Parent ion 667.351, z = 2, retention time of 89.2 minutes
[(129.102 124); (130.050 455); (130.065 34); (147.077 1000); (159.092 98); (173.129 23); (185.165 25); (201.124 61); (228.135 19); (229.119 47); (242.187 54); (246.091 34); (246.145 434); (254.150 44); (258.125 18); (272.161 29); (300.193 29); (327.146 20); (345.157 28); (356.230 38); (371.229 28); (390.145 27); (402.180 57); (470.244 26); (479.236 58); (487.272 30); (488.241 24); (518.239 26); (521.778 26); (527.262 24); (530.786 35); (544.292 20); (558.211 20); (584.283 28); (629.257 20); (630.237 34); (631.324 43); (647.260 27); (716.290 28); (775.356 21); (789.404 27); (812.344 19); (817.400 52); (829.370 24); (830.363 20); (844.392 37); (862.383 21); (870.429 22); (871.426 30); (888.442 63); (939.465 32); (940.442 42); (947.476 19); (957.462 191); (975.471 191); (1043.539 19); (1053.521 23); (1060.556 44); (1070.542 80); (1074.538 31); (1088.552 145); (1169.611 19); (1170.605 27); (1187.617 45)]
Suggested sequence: IKNMGSWASLVQ (98%)
Elemental formula: C59H96N16O17S; From protein: Bromodomain-containing protein 4 (BRD4, O60885); Position in protein: 1196-1207; Taxon: Homo sapiens; Cleavage: one end was not made by the enzyme; Order taken from the database: I1-K2
Peak identities: 130.050: y1-NH3 | 147.077: y1 | 159.092: W immonium | 173.129: int SL-CO | 201.124: int SL | 228.135: y2-H2O | 229.119: y2-NH3 | 242.187: b2 | 246.091: int NM | 246.145: y2 | 254.150: int ASL-H2O | 258.125: int WA | 272.161: int ASL | 300.193: int SLV | 327.146: int SWA-H2O | 345.157: int SWA | 356.230: b3 | 371.229: int ASLV | 390.145: int NMGS | 402.180: int GSWA | 470.244: b4-NH3 | 479.236: b9-H2O^2 | 487.272: b4 | 488.241: b9^2 | 527.262: b5-NH3 | 544.292: b5 | 631.324: b6 | 789.404: a7 | 817.400: b7 | 870.429: b8-H2O | 871.426: b8-NH3 | 888.442: b8 | 947.476: a9 | 957.462: b9-H2O | 975.471: b9 | 1060.556: a10 | 1070.542: b10-H2O | 1088.552: b10 | 1169.611: b11-H2O | 1170.605: b11-NH3 | 1187.617: b11

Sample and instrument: The sample material stems from Homo sapiens. Sample conditions: strain: HEK293T; material: Myc-BRD4 immunoprecipitate gel band; genotype: overexpression of Myc-BRD4. Proteolytic enzyme: trypsin. For these measurements the instrument was Orbitrap Fusion Lumos and fragmentation was done by HCD.